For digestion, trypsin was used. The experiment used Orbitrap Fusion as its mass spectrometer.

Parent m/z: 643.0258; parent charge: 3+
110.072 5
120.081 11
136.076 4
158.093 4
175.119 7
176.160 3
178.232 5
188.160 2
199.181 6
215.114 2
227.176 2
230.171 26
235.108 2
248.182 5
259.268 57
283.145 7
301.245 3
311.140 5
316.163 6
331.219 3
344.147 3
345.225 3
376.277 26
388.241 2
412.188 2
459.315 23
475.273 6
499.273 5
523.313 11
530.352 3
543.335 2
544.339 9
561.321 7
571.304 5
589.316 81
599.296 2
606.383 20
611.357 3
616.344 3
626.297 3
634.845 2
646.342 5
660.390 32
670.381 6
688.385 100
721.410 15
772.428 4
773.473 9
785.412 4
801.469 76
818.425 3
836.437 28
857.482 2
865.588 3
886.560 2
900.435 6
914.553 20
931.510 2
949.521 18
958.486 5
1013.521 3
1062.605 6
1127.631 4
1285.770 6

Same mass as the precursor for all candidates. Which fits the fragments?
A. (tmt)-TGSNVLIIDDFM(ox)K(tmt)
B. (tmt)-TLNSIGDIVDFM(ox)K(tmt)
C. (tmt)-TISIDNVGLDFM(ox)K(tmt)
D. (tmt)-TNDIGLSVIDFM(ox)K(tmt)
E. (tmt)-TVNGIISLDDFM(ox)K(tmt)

(tmt)-TGSNVLIIDDFM(ox)K(tmt), candidate A. Matching the b and y ions to the spectrum gives 13 for A, 5 for B, 5 for C, 5 for D and 9 for E.

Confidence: very high, 99%
Interpreted peaks: 120.081 [immonium F]; 199.181 [internal-LI-CO]; 227.176 [internal-LI]; 230.171 [tag ion]; 331.219 [b1]; 344.147 [internal-IDD]; 376.277 [y1]; 388.241 [b2]; 459.315 [y2-CH4SO]; 475.273 [b3]; 523.313 [y2]; 561.321 [a4]; 571.304 [b4-H2O]; 589.316 [b4]; 606.383 [y3-CH4SO]; 660.390 [a5]; 670.381 [y3]; 688.385 [b5]; 721.410 [y4-CH4SO]; 773.473 [a6]; 785.412 [y4]; 801.469 [b6]; 836.437 [y5-CH4SO]; 886.560 [a7]; 900.435 [y5]; 914.553 [b7]; 949.521 [y6-CH4SO]; 1013.521 [y6]; 1062.605 [y7-CH4SO]